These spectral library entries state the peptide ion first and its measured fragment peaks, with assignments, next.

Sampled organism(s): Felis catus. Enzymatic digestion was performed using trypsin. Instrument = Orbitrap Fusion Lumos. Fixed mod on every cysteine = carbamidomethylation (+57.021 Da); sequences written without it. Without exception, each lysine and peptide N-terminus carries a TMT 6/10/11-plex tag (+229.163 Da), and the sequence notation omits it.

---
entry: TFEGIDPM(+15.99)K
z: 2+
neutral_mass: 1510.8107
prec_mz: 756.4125
moz: [110.071, 120.080, 135.855, 138.690, 173.149, 175.118, 184.932, 218.168, 219.346, 226.119, 230.169, 234.156, 248.179, 257.589, 272.171, 301.242, 303.222, 331.217, 343.252, 359.211, 376.275, 450.289, 459.311, 472.298, 473.257, 478.285, 541.344, 546.383, 556.364, 556.409, 579.331, 585.381, 607.327, 609.301, 620.363, 645.343, 664.351, 671.391, 692.380, 715.399, 724.413, 747.403, 748.899, 749.439, 777.433, 785.065, 796.213, 841.495, 864.459, 887.491, 892.460, 932.645, 945.447, 971.533, 1045.531, 1117.605, 1208.118, 1289.679, 1290.690, 1293.702, 1353.745, 1354.711, 1356.718, 1357.699]
relInt: [7.4, 1.6, 1.3, 1.7, 3.0, 3.6, 1.7, 1.6, 1.7, 2.1, 35.7, 1.8, 4.8, 1.8, 4.7, 3.1, 2.8, 13.8, 2.2, 5.4, 13.8, 2.6, 2.9, 3.8, 2.4, 4.3, 2.9, 2.1, 43.7, 2.7, 3.1, 3.9, 9.3, 2.1, 17.5, 2.4, 6.3, 3.1, 15.1, 2.3, 100.0, 4.8, 4.1, 6.7, 6.0, 2.1, 2.1, 6.1, 3.0, 2.1, 55.0, 2.1, 2.6, 4.1, 2.7, 4.8, 2.2, 3.4, 8.5, 8.1, 2.4, 3.8, 4.2, 3.1]
assignment: [null, "immonium F", null, null, null, null, null, null, null, null, "tag ion", null, null, null, null, null, "a1", "b1", null, null, "y1", "a2", "y2-CH4SO", null, null, "b2", null, null, "y3-CH4SO", null, "a3", null, "b3", null, "y3", null, "b4", "y4-CH4SO", null, null, "precursor-CH4SO++", "precursor-H2O++", null, "a5", "b5", null, null, "y6-CH4SO", "a6", "y6-H2O", "b6", null, null, null, null, "y8-CH4SO", null, null, null, null, null, null, null, null]
Confidence in the match: almost certain